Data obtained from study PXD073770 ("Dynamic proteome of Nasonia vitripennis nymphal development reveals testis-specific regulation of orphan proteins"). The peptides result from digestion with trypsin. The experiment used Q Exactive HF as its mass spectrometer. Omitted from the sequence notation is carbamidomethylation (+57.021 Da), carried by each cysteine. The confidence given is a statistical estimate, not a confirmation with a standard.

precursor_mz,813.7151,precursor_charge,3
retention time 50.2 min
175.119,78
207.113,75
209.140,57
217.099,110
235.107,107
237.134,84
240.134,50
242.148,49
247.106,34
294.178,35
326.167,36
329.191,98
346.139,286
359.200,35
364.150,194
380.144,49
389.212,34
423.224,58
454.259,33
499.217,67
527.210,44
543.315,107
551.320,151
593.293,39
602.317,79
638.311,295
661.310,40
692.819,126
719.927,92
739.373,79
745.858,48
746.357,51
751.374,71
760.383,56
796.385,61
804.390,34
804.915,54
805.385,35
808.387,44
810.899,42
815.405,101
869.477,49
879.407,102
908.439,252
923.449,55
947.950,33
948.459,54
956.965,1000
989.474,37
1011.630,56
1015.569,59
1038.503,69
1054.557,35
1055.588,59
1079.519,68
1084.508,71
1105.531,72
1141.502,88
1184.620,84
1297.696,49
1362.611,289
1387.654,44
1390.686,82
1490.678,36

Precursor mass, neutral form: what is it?
2438.123 Da, from (m/z − 1.00728) × 3.

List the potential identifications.
FSEYPPVEKPCPEQSASFPSR
Match probability: 99%
Other possibilities: none

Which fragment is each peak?
175.119: y(1)
359.200: y(3)
751.374: y(7)
1105.531: y(10)
1362.611: y(12)
745.858: y(13)++
908.439: y(16)++
956.965: y(17)++
1038.503: y(18)++
235.107: b(2)
364.150: b(3)
527.210: b(4)
947.950: y(17)-H2O++
948.459: y(17)-NH3++
217.099: b(2)-H2O
346.139: b(3)-H2O
879.407: b(15)-H2O++
207.113: a(2)
499.217: a(4)
380.144: int SEY
423.224: int PPVE
551.320: int PPVEK
746.357: y(13)++ isotope

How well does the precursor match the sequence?
Calc. m/z 813.7144, error +0.9 ppm.